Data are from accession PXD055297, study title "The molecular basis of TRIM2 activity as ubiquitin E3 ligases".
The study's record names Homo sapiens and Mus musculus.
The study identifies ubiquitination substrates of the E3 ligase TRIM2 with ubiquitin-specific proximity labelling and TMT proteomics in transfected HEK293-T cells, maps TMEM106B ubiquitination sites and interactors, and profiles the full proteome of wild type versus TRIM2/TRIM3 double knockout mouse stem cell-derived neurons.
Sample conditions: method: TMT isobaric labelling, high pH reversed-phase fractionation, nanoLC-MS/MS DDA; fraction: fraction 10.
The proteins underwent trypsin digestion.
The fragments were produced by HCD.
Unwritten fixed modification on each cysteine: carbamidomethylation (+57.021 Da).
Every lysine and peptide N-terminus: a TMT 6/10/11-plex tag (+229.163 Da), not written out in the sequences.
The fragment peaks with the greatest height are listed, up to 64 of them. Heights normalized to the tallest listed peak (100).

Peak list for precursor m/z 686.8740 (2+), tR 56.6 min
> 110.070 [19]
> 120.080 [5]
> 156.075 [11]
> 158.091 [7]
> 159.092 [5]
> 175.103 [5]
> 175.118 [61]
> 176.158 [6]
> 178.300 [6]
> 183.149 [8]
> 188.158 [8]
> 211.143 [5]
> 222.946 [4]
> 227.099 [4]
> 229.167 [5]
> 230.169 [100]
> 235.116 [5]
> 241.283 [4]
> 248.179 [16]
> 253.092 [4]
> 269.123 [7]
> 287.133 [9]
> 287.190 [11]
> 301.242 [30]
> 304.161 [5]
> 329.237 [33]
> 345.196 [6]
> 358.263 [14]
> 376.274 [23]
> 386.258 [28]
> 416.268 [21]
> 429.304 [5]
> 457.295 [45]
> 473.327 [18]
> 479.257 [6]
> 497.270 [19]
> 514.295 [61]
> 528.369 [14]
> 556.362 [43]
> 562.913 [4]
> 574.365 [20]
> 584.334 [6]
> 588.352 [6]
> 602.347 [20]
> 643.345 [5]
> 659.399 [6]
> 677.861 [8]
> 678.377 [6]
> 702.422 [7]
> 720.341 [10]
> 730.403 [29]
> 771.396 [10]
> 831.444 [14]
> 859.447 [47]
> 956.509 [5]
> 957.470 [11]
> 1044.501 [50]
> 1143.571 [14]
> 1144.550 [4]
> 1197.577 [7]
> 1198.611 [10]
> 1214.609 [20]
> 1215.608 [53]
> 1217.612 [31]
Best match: VSWQEPLER 0.99
Modifications: only the fixed ones | Calculated monoisotopic mass: 1371.7350 Da | Error: -1.1 ppm | Matched intensity: 50% | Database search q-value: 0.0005 | Protein's organism: Mus musculus | Neutral mass: 1371.733 Da
Fragment matches:
| m/z | ion |
|---|---|
| 158.091 | y1-NH3 |
| 159.092 | Imm-W |
| 175.118 | y1 |
| 183.149 | internal PL-CO |
| 211.143 | internal PL |
| 227.099 | internal EP |
| 230.169 | tag ion |
| 287.133 | y2-NH3 |
| 301.242 | a1 |
| 304.161 | y2 |
| 329.237 | b1 |
| 416.268 | b2 |
| 497.270 | y4-NH3 |
| 514.295 | y4 |
| 584.334 | b3-H2O |
| 602.347 | b3 |
| 677.861 | precursor-H2O²⁺ |
| 730.403 | b4 |
| 771.396 | y6 |
| 859.447 | b5 |
| 957.470 | y7 |
| 1044.501 | y8 |